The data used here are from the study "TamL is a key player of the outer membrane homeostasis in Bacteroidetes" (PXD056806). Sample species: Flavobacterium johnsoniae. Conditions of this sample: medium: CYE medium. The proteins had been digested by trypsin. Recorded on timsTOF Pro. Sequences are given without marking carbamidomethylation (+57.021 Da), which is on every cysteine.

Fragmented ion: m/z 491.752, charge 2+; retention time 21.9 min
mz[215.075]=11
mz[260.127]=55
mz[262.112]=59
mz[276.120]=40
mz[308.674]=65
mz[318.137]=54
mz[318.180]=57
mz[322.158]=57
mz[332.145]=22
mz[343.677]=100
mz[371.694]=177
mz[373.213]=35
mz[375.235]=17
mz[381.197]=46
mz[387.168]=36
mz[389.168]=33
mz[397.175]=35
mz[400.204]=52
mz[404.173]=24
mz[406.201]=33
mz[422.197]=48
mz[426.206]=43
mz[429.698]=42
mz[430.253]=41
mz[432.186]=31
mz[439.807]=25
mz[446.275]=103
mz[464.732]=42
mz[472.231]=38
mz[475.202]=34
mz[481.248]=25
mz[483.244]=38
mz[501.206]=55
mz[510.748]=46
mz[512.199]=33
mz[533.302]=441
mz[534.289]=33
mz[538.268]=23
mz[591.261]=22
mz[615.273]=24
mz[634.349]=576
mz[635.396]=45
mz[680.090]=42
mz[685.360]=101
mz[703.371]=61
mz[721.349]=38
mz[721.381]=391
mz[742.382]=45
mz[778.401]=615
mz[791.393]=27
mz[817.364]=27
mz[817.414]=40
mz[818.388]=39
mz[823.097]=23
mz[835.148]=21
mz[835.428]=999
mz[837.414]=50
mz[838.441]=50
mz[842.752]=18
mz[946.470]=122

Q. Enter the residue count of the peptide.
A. 10 amino acid residues.

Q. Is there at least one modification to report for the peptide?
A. No modification to report.

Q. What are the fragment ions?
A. 276.120 is internal-STS | 308.674 is y6-H2O^2 | 375.235 is y3 | 432.186 is b5-H2O | 446.275 is y4 | 533.302 is y5 | 634.349 is y6 | 703.371 is y7-H2O | 721.349 is b8 | 721.381 is y7 | 778.401 is y8 | 817.414 is y9-H2O | 818.388 is y9-NH3 | 835.428 is y9

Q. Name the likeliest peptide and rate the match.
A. FGGSTSAISR
Confidence: very strong

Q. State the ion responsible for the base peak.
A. Identity of m/z 835.428: y9 - the last 9 residues (GGSTSAISR), charge 1+.

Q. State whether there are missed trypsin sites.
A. No.